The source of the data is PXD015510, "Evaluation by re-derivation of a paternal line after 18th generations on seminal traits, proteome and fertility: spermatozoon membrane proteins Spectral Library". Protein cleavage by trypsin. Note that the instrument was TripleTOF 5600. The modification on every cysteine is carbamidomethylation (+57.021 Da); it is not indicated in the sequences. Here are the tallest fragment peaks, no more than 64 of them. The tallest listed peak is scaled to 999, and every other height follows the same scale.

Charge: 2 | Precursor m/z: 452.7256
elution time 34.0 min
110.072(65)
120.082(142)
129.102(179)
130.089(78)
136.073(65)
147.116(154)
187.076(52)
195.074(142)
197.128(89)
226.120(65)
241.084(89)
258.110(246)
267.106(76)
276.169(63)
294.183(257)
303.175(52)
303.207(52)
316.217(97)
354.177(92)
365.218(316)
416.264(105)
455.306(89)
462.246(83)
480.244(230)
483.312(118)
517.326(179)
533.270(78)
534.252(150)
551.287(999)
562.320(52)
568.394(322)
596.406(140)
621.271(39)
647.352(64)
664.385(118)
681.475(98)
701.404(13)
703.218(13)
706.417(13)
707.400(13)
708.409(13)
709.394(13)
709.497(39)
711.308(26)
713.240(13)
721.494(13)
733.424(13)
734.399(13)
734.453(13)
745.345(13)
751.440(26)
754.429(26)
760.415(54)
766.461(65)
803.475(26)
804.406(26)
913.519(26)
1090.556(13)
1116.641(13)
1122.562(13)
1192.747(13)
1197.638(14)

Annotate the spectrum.
120.082: immonium F, 129.102: y1-H2O, 130.089: y1-NH3, 147.116: y1, 241.084: b2, 258.110: int ADA, 294.183: y2, 365.218: y3, 462.246: y4-H2O, 480.244: y4, 533.270: y5-H2O, 534.252: y5-NH3, 551.287: y5, 647.352: y6-NH3

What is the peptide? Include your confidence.
[Gln->pyro-Glu]-QEIADAFK
ID confidence: high